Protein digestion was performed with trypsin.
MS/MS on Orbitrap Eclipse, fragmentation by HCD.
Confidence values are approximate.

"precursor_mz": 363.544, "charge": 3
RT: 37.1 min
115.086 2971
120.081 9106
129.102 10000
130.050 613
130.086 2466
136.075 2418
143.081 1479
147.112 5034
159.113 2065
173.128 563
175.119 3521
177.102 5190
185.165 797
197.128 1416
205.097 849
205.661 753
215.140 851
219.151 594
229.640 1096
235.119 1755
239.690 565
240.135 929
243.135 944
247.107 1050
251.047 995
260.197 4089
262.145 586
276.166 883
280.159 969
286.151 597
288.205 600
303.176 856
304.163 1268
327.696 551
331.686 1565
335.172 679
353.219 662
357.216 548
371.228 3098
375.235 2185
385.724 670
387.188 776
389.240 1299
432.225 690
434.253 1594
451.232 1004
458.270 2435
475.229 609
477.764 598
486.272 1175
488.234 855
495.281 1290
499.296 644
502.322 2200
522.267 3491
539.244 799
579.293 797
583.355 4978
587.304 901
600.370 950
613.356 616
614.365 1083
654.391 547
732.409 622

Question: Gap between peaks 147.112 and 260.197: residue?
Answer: Spacing 113.085 -> leucine or isoleucine (L/I), residue mass 113.084.

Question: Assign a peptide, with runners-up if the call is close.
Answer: VKETELELK
How sure: very strong

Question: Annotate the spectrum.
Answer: 129.102 y1-H2O | 130.086 y1-NH3 | 147.112 y1 | 260.197 y2 | 357.216 b3 | 371.228 y3-H2O | 389.240 y3 | 458.270 b4 | 486.272 y8-H2O²⁺ | 488.234 internal KETE | 495.281 y8²⁺ | 502.322 y4 | 587.304 b5 | 613.356 y5-H2O | 732.409 y6

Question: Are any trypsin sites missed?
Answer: Missed cleavages: 1; C-terminal to K2.